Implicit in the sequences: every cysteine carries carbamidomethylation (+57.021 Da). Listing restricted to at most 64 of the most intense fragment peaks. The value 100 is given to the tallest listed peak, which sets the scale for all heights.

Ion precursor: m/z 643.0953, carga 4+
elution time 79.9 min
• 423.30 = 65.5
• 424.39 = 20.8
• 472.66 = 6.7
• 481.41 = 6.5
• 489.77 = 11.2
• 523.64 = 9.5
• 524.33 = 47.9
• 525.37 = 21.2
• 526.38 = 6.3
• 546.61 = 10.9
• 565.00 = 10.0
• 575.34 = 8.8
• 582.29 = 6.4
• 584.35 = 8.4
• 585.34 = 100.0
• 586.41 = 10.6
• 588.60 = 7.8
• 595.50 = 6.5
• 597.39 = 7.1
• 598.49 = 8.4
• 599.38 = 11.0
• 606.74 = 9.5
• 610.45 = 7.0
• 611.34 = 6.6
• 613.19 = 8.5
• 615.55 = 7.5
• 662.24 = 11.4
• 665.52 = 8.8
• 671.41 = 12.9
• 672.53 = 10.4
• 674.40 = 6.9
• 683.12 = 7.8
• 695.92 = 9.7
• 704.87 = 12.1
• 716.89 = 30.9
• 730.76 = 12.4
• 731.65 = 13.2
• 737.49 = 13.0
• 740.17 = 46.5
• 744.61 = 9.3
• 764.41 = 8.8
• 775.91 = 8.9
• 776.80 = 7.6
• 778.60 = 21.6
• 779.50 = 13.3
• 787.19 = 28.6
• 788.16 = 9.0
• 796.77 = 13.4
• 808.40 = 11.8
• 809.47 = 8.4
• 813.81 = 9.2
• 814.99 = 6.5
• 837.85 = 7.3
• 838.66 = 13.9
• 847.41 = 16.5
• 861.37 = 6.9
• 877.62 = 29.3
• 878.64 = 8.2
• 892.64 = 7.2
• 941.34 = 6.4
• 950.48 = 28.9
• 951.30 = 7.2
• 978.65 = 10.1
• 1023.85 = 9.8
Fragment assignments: y4 at 423.30; y5 at 524.33; y6 at 671.41; y13(2+) at 740.17; y14(2+) at 796.77; b6 at 665.52; b7 at 778.60; b8 at 877.62; b9 at 978.65; b10(2+) at 546.61; b14(2+) at 787.19; b16(2+) at 892.64; b18(2+) at 1023.85; y4 isotope at 424.39; y5 isotope at 525.37; b7 isotope at 779.50; b8 isotope at 878.64
Leading candidate: LLSHTLLVTLACHLPNDFTPAVH
Estimated confidence: 0.99
Close rivals: none found
Molecular formula: C117H185N31O32S
Precursor mass error: -0.1 ppm
Explained intensity: 40%
Bond coverage: 10 of 22
Observed mass: 2568.352 Da
Peptide ends: one end was not made by the enzyme
Order not fixed by the main ion series: L1-L6, A11-L14, P15-N16, P20-H23

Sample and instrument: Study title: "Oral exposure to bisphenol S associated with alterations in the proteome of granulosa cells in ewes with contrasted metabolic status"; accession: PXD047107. Source species: Ovis aries. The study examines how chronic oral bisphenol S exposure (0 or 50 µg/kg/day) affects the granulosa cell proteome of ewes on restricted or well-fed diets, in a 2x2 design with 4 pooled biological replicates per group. Sample conditions: strain: Ile-de-France; material: granulosa cells from preovulatory follicles; fraction: gel band 4. Digestion of the proteins employed trypsin. Measured on LTQ Orbitrap Velos. Low-resolution MS/MS; allow 0.5 m/z on fragment masses.